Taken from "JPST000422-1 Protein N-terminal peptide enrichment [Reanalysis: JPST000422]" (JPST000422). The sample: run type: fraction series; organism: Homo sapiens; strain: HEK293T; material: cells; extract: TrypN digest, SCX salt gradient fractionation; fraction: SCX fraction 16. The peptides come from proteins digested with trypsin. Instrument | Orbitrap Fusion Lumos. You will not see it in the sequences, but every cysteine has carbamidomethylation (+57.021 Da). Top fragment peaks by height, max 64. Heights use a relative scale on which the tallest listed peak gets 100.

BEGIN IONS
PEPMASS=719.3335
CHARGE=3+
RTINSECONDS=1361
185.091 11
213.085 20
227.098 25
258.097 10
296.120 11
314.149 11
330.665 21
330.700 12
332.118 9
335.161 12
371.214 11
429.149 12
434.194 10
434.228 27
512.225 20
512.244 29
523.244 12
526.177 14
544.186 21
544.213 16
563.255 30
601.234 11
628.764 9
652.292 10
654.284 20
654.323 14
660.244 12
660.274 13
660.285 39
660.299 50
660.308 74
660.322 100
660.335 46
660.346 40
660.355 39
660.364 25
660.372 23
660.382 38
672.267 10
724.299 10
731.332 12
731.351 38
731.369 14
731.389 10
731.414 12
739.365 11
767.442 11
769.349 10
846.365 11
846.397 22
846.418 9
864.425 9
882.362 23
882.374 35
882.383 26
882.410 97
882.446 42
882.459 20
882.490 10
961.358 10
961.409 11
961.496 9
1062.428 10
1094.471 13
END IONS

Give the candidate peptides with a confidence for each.
LPCPEGLDPDTDDAPEVCR
How sure: 99%

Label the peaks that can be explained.
b8 at 882.410 | y5 at 660.308 | y6 at 731.351 | y4 at 563.255 | y3 at 434.228 | y5++ at 330.665 | internal-PDTDD at 544.186 | b6 at 654.284 | b10 at 1094.471 | y2 at 335.161 | y8 at 961.409 | y7 at 846.365 | y9 at 1062.428 | b8-H2O at 864.425 | y11-H2O++ at 628.764

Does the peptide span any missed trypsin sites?
No site was missed.

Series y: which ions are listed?
y2, y3, y4, y5, y6, y7, y8 and y9.

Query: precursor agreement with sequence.
Theoretical m/z 719.3139; mass error +27.3 ppm.

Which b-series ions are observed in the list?
b6, b8 and b10.